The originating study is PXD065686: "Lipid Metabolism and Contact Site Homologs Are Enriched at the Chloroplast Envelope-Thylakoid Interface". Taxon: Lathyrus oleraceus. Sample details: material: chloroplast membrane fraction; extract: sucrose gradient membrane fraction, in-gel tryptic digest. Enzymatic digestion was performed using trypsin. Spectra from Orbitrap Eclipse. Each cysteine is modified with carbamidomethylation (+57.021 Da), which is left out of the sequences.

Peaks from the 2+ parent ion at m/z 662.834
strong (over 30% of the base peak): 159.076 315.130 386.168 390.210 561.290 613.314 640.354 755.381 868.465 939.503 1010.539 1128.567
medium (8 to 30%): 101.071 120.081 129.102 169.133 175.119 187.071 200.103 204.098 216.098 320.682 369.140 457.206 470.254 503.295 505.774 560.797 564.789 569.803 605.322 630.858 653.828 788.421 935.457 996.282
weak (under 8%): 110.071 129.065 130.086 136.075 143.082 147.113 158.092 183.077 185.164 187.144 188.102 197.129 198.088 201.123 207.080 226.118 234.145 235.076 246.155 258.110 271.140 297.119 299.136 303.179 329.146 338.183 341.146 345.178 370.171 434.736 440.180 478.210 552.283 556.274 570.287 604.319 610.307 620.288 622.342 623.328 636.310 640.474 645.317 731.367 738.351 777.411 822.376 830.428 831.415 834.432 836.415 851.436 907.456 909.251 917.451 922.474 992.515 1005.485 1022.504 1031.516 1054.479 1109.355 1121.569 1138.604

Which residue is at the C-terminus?
Arginine, R.

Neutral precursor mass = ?
1323.653 Da. Working: subtract the proton mass 1.00728 from the m/z, then multiply by 2.

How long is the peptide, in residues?
Residue count: 12.

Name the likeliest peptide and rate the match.
DAQAALDHLSQR (confidence 99%)

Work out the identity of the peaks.
y1+ +R 175.119 | y2+ +Q 303.179 | y3+ +S 390.210 | y4+ +L 503.295 | y5+ +H 640.354 | y6+ +D 755.381 | y7+ +L 868.465 | y7++ 434.736 | y8+ +A 939.503 | y8++ 470.254 | y9+ +A 1010.539 | y9++ 505.774 | y10+ +Q 1138.604 | y10++ 569.803 | y11++ +A 605.322 | b2+ +DA 187.071 | b3+ +Q 315.130 | b4+ +A 386.168 | b5+ +A 457.206 | b6+ +L 570.287 | b8+ +DH 822.376 | b9+ +L 935.457 | y1-NH3+ 158.092 | y5-H2O+ 622.342 | y5-NH3+ 623.328 | y6-NH3+ 738.351 | y7-NH3+ 851.436 | y8-NH3+ 922.474 | y10-NH3+ 1121.569 | y10-H2O++ 560.797 | y10-NH3++ 561.290 | b3-H2O+ 297.119 | b4-NH3+ 369.140 | b5-NH3+ 440.180 | b6-H2O+ 552.283 | b9-H2O+ 917.451 | a2+ 159.076 | precursor-H2O++ 653.828 | int(AA) 143.082 | int(SQ-CO) 188.102 | int(SQ-H2O) 198.088 | int(AQ) 200.103 | int(LS) 201.123 | int(SQ) 216.098 | int(AQA) 271.140 | int(HLS) 338.183 | immonium Q 101.071 | immonium H 110.071

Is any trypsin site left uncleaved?
No missed cleavages.

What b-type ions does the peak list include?
b2, b3, b4, b5, b6, b8 and b9.